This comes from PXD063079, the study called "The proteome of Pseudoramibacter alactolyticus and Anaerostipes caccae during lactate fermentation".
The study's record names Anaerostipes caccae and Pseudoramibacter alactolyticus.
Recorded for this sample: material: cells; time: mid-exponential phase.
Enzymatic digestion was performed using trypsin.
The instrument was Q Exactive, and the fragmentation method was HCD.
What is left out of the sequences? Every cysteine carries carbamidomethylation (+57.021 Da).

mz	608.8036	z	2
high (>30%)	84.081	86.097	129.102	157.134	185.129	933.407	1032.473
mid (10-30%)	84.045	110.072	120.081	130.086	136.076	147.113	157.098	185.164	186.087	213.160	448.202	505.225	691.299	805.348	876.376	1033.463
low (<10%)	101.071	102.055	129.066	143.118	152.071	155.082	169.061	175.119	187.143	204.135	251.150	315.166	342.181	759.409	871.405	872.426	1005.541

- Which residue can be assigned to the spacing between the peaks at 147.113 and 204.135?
  The difference is 57.022, which corresponds to glycine (G), residue mass 57.021.

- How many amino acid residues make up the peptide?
  12 amino acid residues.

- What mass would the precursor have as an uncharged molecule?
  A neutral mass of 1215.593 Da follows from (m/z − 1.00728) × 2.

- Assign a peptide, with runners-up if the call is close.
  AIVGANWGDEGK
Chance of being right: 0.99

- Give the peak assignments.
  86.097 (imm. L/I) | 157.134 (a2) | 185.129 (b2) | 933.407 (y9) | 1032.473 (y10) | 129.102 (y1-18) | 84.081 (imm. K-17) | 505.225 (y5) | 691.299 (y6) | 186.087 (AN internal) | 805.348 (y7) | 147.113 (y1) | 185.164 (IV-28 internal) | 876.376 (y8) | 157.098 (VG internal) | 130.086 (y1-17) | 84.045 (imm. E-18) | 213.160 (IV internal) | 448.202 (y4) | 102.055 (imm. E) | 129.066 (GA internal) | 101.071 (GA-28 internal) | 204.135 (y2) | 315.166 (y3-18)

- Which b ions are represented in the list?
  b2.

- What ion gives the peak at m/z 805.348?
  Peak at m/z 805.348, assigned y7: the last 7 residues (NWGDEGK), charge 1+.

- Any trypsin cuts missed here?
  The peptide contains none.

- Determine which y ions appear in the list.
  y1, y2, y4, y5, y6, y7, y8, y9 and y10.